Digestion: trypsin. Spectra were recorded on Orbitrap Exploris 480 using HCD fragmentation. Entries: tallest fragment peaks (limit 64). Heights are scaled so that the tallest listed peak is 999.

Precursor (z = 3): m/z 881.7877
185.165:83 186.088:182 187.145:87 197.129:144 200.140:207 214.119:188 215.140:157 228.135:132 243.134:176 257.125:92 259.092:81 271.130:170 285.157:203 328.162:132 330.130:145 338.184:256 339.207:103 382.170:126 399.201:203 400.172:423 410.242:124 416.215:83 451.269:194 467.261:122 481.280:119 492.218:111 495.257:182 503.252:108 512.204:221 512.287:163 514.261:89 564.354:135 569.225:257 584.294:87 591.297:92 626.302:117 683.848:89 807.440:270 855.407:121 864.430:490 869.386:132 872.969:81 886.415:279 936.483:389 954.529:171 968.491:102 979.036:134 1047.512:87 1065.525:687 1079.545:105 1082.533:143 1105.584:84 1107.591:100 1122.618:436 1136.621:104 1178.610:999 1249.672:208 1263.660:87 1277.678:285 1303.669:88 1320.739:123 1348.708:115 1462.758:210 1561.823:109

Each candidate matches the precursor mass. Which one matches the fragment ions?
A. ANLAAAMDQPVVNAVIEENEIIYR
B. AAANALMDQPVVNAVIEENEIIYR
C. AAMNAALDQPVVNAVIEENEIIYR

Best fit: B
b and y ions matched in the spectrum: 15 for A, 17 for B and 13 for C.

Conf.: 99%
Marked peaks:
338.18,y2 +YR
451.27,y3 +I
564.35,y4 +I
807.44,y6 +NE
936.48,y7 +E
1065.53,y8 +E
1178.61,y9 +I
1277.68,y10 +V
1348.71,y11 +A
1462.76,y12 +N
1561.82,y13 +V
214.12,b3 +AAA
328.16,b4 +N
399.20,b5 +A
512.29,b6 +L
886.42,b9 +MDQ
1082.53,b11 +PV
1047.51,y8-H2O
382.17,b5-NH3
495.26,b6-NH3
626.30,b7-NH3
869.39,b9-NH3
186.09,int. AN
197.13,int. PV
215.14,int. IE-CO
243.13,int. IE
257.13,int. AAN
259.09,int. EE
285.16,int. VNA
410.24,int. PVVN
481.28,int. PVVNA